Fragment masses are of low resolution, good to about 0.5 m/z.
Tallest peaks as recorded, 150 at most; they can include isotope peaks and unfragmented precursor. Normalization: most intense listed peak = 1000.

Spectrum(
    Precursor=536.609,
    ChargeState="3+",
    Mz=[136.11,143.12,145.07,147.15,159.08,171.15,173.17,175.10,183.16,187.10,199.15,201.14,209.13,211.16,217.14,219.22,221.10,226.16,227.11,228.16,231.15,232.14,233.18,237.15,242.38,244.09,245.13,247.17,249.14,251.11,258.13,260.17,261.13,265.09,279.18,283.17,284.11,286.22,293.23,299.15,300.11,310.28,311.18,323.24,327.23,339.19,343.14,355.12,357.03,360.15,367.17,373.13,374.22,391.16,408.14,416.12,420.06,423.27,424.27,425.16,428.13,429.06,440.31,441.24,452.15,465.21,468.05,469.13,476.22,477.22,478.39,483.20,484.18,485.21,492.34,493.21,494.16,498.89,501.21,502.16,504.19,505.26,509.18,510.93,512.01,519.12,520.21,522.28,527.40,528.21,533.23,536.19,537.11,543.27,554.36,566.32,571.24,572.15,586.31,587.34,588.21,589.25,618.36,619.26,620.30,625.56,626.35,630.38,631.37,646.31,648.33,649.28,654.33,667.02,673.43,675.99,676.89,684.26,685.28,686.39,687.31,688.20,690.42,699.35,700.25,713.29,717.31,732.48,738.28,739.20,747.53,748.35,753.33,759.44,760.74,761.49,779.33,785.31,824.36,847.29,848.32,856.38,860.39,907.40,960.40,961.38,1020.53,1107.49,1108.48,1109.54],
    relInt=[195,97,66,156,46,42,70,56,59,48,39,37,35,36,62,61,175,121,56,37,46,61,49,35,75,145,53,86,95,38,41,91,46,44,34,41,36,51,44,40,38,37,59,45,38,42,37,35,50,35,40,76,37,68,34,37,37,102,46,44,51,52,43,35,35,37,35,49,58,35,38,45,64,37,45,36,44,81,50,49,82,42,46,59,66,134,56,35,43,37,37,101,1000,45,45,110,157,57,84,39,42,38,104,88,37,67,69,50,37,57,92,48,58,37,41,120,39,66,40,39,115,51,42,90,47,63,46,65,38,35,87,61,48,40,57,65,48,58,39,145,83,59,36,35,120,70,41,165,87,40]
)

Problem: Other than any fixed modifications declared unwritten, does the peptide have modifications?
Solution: Yes, the following: carbamidomethylation on C8.

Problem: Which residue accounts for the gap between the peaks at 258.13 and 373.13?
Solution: That is a gap of 115.00, so it matches aspartate (D) (residue mass 115.03).

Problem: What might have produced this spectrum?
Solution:
#1 SGIDKFLC[+57.0215]TYYIK - 99%

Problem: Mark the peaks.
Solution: y1 +K 147.15, y2 +I 260.17, y3 +Y 423.27, y4 +Y 586.31, y5 +T 687.31, y6 +C[+57.0215] 847.29, y7 +L 960.40, y8 +F 1107.49, y8²⁺ 554.36, y9²⁺ +K 618.36, y10²⁺ +D 675.99, y11²⁺ +I 732.48, b2 +SG 145.07, b3 +I 258.13, b4 +D 373.13, b5 +K 501.21, b5²⁺ 251.11, b6 +F 648.33, b9²⁺ +LC[+57.0215]T 512.01, b4-H2O 355.12, b5-H2O 483.20, imm. Y 136.11, y4 M+1 587.34, b6 M+1 649.28, y5 M+1 688.20, y6 M+1 848.32, y7 M+1 961.38, y8 M+1 1108.48

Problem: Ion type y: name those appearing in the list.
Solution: y1, y2, y3, y4, y5, y6, y7, y8, y9, y10 and y11.

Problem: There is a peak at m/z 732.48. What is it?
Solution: m/z 732.48 is y11²⁺: the last 11 residues (IDKFLCTYYIK), charge 2+.

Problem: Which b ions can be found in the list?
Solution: b2, b3, b4, b5, b6 and b9.